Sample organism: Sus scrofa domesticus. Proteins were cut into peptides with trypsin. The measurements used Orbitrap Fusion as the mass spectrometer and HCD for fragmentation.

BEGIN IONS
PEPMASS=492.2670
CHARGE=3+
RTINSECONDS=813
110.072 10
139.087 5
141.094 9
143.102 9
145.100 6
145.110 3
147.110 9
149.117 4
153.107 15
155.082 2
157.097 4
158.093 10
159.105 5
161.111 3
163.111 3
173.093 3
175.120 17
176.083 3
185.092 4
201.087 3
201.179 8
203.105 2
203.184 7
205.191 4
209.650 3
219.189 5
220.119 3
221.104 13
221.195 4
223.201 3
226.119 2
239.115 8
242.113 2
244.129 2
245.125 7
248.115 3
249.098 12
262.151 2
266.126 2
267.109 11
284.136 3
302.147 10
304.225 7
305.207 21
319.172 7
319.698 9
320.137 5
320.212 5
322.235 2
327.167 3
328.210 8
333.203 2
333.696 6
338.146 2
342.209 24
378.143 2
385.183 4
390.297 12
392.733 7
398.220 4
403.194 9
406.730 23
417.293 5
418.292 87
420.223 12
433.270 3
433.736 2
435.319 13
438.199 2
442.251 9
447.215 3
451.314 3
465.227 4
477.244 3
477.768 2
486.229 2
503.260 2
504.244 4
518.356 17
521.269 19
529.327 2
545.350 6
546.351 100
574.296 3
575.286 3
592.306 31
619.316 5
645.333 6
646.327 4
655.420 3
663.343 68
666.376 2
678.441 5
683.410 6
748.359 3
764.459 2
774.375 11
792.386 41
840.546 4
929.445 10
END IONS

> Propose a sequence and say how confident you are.
  [+304.2054]-LQHEAATTGSR (very high, 99%)

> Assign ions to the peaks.
y1 +R 175.120
y2 +S 262.151
y3 +G 319.172
y4 +T 420.223
y5 +T 521.269
y6 +A 592.306
y7 +A 663.343
y8 +E 792.386
y9 +H 929.445
y9(2+) 465.227
b1 +[+304.2054]-L 418.292
b2 +Q 546.351
b3 +H 683.410
b3(2+) 342.209
b4(2+) +E 406.730
b5(2+) +A 442.251
b6(2+) +A 477.768
y1-NH3 158.093
y2-NH3 245.125
y3-NH3 302.147
y4-NH3 403.194
y5-H2O 503.260
y5-NH3 504.244
y6-H2O 574.296
y6-NH3 575.286
y7-H2O 645.333
y7-NH3 646.327
y8-H2O 774.375
b2-NH3 529.327
b3-NH3 666.376
b3-H2O(2+) 333.203
b3-NH3(2+) 333.696
b4-NH3(2+) 398.220
b5-NH3(2+) 433.736
a1 390.297
a2 518.356
a3 655.420
AT-H2O internal 155.082
AT internal 173.093
TT-H2O internal 185.092
EA internal 201.087
TT internal 203.105
AAT-H2O internal 226.119
HE-CO internal 239.115
AAT internal 244.129
HE-H2O internal 249.098
QH internal 266.126
HE internal 267.109
HEA-H2O internal 320.137
HEA internal 338.146
immonium H 110.072

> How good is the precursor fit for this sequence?
Using the theoretical m/z of 492.2687, one obtains an error of -3.4 ppm.